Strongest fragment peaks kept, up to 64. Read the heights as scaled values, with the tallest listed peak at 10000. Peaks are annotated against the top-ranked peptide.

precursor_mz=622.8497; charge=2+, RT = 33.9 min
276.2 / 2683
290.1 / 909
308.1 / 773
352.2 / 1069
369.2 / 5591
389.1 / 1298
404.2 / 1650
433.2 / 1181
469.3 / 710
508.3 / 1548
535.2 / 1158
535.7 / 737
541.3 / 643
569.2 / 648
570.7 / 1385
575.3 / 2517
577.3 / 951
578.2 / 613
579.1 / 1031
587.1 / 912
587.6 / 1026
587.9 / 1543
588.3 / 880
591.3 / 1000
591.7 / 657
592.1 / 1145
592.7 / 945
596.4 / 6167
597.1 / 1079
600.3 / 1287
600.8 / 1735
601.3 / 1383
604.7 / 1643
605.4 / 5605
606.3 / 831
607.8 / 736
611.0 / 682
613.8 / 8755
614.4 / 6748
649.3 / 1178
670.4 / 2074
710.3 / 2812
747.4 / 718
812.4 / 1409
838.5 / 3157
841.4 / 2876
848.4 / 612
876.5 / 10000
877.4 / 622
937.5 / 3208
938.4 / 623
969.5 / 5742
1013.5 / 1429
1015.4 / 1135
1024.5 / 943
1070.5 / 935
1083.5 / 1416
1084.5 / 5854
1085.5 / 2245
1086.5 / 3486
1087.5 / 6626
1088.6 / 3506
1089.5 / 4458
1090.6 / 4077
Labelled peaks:
- y2, 276.2
- b1, 404.2
- b7^2, 535.7
- b2, 541.3
- y5, 575.3
- p-H2O^2, 613.8
- b3, 670.4
- y7, 841.4
- b6, 969.5
- b7, 1070.5
First choice: [TMTpro]-VHEVAETR (0.98)
Mods: a TMTpro tag on the N-terminus
Chemical formula: C47[13C]7H90N14[15N]2O17
Monoisotopic mass: 1243.6845 Da
Precursor mass error: +0.2 ppm
Share of listed intensity explained: 20%
Cleavages seen: 5 of 7
Order not shown by the fragments: V4-E6

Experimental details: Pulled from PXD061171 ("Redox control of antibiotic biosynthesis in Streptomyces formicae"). Source organism: Streptomyces formicae. Sample conditions: material: whole-cell biomass; medium: SFM agar; time: 5 days growth. Cleavage enzyme: trypsin. These are CID spectra acquired on Orbitrap Eclipse. Expect fragment mass errors of up to 0.5 m/z.